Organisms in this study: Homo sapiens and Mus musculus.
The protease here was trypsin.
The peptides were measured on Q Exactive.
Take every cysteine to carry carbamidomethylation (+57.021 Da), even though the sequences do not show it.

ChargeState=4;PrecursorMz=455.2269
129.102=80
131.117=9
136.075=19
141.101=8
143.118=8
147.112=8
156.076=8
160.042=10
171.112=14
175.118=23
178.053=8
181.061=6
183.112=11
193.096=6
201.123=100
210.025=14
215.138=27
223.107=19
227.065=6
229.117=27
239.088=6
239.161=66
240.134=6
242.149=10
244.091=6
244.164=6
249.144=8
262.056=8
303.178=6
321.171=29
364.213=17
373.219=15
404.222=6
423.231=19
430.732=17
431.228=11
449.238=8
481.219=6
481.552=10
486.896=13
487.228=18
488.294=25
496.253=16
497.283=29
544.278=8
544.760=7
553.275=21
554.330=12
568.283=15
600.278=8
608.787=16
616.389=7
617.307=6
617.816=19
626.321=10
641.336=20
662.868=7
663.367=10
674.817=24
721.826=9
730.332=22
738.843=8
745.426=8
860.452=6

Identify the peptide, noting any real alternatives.
DLIQDQNMDEKGKQR
How sure: very strong

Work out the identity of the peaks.
- y1, 175.118
- y2, 303.178
- y4, 488.294
- y5, 616.389
- y6, 745.426
- y6++, 373.219
- y6+++, 249.144
- y7, 860.452
- y7++, 430.732
- y8++, 496.253
- y9++, 553.275
- y10++, 617.307
- y11++, 674.817
- y12++, 738.843
- y14+++, 568.283
- b2, 229.117
- y6-H2O++, 364.213
- y9-NH3++, 544.760
- y10-NH3++, 608.787
- y12-NH3++, 730.332
- a2, 201.123

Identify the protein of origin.
Pinin (PNN, Q9H307, Homo sapiens), residues 127 to 141 (not unique: other genes encoding it, 1).

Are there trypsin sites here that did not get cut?
Yes, 2: after K11 and K13.